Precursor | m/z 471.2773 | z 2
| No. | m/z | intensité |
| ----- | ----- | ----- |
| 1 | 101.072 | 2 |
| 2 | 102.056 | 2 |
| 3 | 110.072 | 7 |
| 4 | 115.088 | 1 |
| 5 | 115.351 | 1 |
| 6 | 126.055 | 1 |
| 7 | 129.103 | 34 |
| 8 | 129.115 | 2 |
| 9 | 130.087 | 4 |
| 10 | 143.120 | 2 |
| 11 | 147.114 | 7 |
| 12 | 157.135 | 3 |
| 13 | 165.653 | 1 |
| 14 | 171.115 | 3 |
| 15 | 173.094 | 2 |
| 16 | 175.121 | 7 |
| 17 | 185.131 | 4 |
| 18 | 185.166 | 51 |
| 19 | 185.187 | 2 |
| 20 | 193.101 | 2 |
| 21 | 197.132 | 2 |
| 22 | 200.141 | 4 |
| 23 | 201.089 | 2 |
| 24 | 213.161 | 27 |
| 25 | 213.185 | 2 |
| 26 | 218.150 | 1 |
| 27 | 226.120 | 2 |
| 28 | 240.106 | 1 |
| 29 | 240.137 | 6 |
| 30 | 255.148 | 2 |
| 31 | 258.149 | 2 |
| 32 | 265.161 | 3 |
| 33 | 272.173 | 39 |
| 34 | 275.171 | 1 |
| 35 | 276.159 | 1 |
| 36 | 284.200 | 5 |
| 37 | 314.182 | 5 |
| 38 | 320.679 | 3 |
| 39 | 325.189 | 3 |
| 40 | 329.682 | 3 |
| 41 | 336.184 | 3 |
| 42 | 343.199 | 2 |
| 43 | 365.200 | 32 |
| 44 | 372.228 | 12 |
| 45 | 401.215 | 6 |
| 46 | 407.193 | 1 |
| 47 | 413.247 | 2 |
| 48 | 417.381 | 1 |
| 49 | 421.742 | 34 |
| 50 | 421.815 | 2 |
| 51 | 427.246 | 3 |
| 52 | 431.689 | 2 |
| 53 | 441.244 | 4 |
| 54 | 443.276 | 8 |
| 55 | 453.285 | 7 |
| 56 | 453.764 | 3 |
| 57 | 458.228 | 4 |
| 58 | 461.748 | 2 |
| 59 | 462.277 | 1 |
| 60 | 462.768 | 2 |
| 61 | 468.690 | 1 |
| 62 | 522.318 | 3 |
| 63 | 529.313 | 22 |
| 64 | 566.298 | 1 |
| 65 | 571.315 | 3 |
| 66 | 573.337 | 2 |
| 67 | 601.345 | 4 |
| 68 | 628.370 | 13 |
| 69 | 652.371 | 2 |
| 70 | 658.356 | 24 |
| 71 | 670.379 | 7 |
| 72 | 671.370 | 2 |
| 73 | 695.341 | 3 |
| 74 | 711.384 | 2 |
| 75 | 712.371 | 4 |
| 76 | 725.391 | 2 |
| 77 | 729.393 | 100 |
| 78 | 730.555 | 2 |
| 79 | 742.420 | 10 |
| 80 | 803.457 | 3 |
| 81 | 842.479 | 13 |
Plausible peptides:
1. VLAEKEPR: 99%
Mods: none; Formula: C41H72N12O13; Precursor mass error: +6.2 ppm; Explained intensity: 68%; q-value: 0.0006; Protein match: TIGR02677 family protein (SAMN02745219_02385, A0A1M6IP85); Residues: 185-192; Order taken from the database: none
Assigned peaks:
ion	m/z
y6	729.393
a2	185.166
y2	272.173
y7(2+)	421.742
y6(2+)	365.200
b2	213.161
y5	658.356
y4	529.313
y7	842.479
b6	670.379
y1	175.121
y3	401.215
EK-H2O internal	240.137
b3	284.200
y6-NH3	712.371
LA internal	185.131
AEKE internal	458.228
y5-H2O(2+)	320.679
LA-CO internal	157.135
y4(2+)	265.161
y5(2+)	329.682
immonium R	129.115
y2-NH3	255.148
AE internal	201.089
precursor-NH3(2+)	462.768
AE-CO internal	173.094
b6-H2O	652.371
EK internal	258.149
immonium E	102.056
y6-H2O	711.384

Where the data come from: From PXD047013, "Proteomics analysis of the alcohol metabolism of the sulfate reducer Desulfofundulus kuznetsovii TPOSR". The biological material was derived from Desulfofundulus sp. TPOSR. Conditions of this sample: strain: TPOSR (DSM 110707); genome: GCF_011393055.1; material: cells; treatment: methanol (20 mM) as electron donor; time: mid-exponential phase. Digestion was done with trypsin. Precursors were fragmented using HCD; instrument: Orbitrap Exploris 480.